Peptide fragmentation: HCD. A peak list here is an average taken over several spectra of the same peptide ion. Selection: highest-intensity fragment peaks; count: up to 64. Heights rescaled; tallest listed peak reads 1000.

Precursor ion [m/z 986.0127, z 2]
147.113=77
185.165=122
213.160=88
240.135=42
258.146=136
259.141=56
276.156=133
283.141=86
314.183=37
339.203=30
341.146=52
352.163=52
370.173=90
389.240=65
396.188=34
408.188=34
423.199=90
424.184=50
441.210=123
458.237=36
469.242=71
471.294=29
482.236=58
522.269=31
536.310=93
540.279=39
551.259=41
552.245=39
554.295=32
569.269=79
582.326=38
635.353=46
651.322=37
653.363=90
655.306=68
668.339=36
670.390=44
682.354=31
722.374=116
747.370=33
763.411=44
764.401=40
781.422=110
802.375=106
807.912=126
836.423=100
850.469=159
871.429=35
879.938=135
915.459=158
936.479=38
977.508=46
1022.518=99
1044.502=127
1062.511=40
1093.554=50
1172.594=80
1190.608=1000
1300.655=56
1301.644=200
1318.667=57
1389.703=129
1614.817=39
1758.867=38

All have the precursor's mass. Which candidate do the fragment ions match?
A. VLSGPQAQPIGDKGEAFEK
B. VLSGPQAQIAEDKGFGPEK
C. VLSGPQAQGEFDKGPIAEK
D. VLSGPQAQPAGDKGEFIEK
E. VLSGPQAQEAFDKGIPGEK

Best fit: D
For the b and y ions, the match counts are 16 for A, 15 for B, 15 for C, 21 for D and 15 for E.

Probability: 0.99
Labelled peaks: 147.113: y1; 185.165: a2; 213.160: b2; 258.146: y2-18; 276.156: y2; 283.141: internal GPQ; 339.203: b4-18; 341.146: internal PAGD; 370.173: internal SGPQ; 389.240: y3; 469.242: internal PAGDK; 522.269: internal PQAQP; 536.310: y4; 582.326: b6; 635.353: b7-18; 651.322: y12-17^2+; 653.363: b7; 722.374: y6; 763.411: b8-18; 764.401: b8-17; 781.422: b8; 807.912: y15^2+; 836.423: y16^2+; 850.469: y7; 871.429: y17-17^2+; 879.938: y17^2+; 936.479: y18^2+; 977.508: prec-17^2+; 1022.518: y9; 1093.554: y10; 1172.594: y11-18; 1190.608: y11; 1300.655: y12-18; 1301.644: y12-17; 1318.667: y12; 1389.703: y13; 1614.817: y15; 1758.867: y17